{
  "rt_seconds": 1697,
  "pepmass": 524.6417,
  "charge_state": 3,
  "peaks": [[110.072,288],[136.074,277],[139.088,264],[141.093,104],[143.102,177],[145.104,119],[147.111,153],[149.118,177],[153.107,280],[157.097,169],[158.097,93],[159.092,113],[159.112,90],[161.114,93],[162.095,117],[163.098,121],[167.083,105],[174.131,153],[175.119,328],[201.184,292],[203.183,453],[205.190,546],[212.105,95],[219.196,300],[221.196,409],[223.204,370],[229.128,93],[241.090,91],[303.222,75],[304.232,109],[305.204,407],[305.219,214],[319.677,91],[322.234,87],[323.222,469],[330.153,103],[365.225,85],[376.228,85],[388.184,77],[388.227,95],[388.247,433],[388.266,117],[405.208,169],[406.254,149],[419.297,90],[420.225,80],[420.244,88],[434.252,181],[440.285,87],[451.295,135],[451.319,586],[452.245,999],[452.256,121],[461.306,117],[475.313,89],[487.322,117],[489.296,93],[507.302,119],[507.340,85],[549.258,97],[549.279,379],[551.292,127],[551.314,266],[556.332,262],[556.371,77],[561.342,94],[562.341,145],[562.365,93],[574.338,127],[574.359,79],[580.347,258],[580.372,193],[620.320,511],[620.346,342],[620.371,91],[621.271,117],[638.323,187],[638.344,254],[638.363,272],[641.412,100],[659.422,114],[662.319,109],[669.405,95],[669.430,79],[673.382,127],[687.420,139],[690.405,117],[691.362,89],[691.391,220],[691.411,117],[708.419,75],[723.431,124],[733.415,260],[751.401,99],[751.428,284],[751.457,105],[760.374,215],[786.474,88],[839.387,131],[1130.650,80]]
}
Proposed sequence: [iTRAQ8plex]-M[Oxidation]VSLLQEK[iTRAQ8plex] (90%)
Chemical formula: C55[13C]14H122N16[15N]2O20S | Monoisotopic mass: 1570.9214 Da | Precursor mass error: -11.5 ppm | Backbone bonds with an ion: 6 of 7 | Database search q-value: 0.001 | Neutral mass: 1570.903 Da
Marked peaks: 451.319: y1; 452.245: b1; 551.314: b2; 562.341: y2-18; 620.346: b3-18; 638.344: b3; 690.405: y3-18; 691.391: y3-17; 708.419: y3; 723.431: a4; 733.415: b4-18; 751.428: b4

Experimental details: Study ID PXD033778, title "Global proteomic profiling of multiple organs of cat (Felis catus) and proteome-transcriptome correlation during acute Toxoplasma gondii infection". The sample was taken from Felis catus. Experimental condition: time: 7 days post-infection. The proteins were cleaved with trypsin. The peptides were measured on TripleTOF 5600.